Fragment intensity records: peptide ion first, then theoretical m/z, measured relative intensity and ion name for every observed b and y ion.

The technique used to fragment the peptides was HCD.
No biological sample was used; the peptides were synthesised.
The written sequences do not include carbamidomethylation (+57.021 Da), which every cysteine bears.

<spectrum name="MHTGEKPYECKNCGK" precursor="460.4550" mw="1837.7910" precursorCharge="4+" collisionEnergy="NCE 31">
<mz_values>147.1128 204.1343 239.6076 261.1269 269.1067 303.6550 342.6603 364.1649 370.1544 383.6704 385.8356 427.1758 428.5339 448.1917 472.7184 478.2079 490.5552 524.2378 529.7233 537.2397 556.2184 569.9241 578.2497 606.3028 617.2550 642.2972 681.3025 684.3134 706.8185 735.3292 766.3334 785.8531 895.3760 1058.4393 1155.4922</mz_values>
<intensity_values>74 93 15 108 922 30 12 206 112 282 523 43 31 49 21 329 86 558 326 50 177 435 999 114 34 104 19 46 53 171 166 90 142 75 84</intensity_values>
<label>"y1" "y2" "y4²⁺" "b7³⁺" "b2" "y5²⁺" "b6²⁺" "y3" "b3" "y6²⁺" "y9³⁺" "b4" "y10³⁺" "y7²⁺" "b8²⁺" "y4" "y12³⁺" "y13³⁺" "y8²⁺" "b9²⁺" "b5" "y14³⁺" "y9²⁺" "y5" "b10²⁺" "y10²⁺" "b11²⁺" "b6" "y11²⁺" "y12²⁺" "y6" "y13²⁺" "y7" "y8" "y9"</label>
</spectrum>

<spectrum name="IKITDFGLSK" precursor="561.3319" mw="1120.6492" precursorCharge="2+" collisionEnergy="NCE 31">
<mz_values>147.1128 234.1448 242.1863 347.2289 355.2704 404.2504 504.7899 551.3188 571.3450 666.3457 767.3934 775.4349 880.4775 888.5189 975.5510 1008.5724</mz_values>
<intensity_values>113 89 316 31 138 59 543 187 34 83 444 22 999 15 18 56</intensity_values>
<label>"y1" "y2" "b2" "y3" "b3" "y4" "y9²⁺" "y5" "b5" "y6" "y7" "b7" "y8" "b8" "b9" "y9"</label>
</spectrum>

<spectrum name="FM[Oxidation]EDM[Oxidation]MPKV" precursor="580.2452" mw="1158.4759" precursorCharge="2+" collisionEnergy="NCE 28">
<mz_values>246.1812 295.1111 343.2340 424.1537 474.2745 506.7110 621.3099 686.2160 736.3368 817.2565 865.3794 1012.4148</mz_values>
<intensity_values>102 310 513 68 62 237 119 87 205 70 999 239</intensity_values>
<label>"y2" "b2" "y3" "b3" "y4" "y8²⁺" "y5" "b5" "y6" "b6" "y7" "y8"</label>
</spectrum>

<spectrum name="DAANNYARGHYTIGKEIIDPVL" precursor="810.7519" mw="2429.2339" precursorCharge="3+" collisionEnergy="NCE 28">
<mz_values>132.1019 187.0713 231.1703 258.1085 328.2231 443.2500 535.7418 617.2734 649.2576 667.7972 724.3393 752.8500 881.4188 937.9608 994.5029 1030.0522 1052.0164 1070.4762 1100.5427 1150.0769</mz_values>
<intensity_values>265 301 138 127 829 136 284 327 86 291 161 105 324 492 581 122 999 175 158 191</intensity_values>
<label>"y1" "b2" "y2" "b3" "y3" "y4" "b10²⁺" "b11²⁺" "b6" "b12²⁺" "b13²⁺" "b14²⁺" "b16²⁺" "b17²⁺" "b18²⁺" "y18²⁺" "b19²⁺" "b10" "b20²⁺" "b21²⁺"</label>
</spectrum>